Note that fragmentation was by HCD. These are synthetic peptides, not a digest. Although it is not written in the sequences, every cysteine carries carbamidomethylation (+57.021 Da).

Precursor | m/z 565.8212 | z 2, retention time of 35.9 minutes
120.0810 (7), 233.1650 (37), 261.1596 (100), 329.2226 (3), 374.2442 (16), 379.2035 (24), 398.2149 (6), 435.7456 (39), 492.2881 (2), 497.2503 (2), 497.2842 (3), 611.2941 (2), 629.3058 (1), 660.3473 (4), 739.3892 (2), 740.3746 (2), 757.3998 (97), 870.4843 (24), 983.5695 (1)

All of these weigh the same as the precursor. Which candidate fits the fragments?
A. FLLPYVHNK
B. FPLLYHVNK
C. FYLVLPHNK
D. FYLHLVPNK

A.

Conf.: very high, 99%
Peaks accounted for: 120.0810 imm(F); 233.1650 a2; 261.1596 b2; 374.2442 b3; 379.2035 y6^2+; 398.2149 y3; 435.7456 b7^2+; 492.2881 y8^2+; 497.2503 internal-PYVH; 497.2842 y4; 611.2941 internal-PYVHN; 660.3473 y5; 740.3746 y6-NH3; 757.3998 y6; 870.4843 b7; 983.5695 y8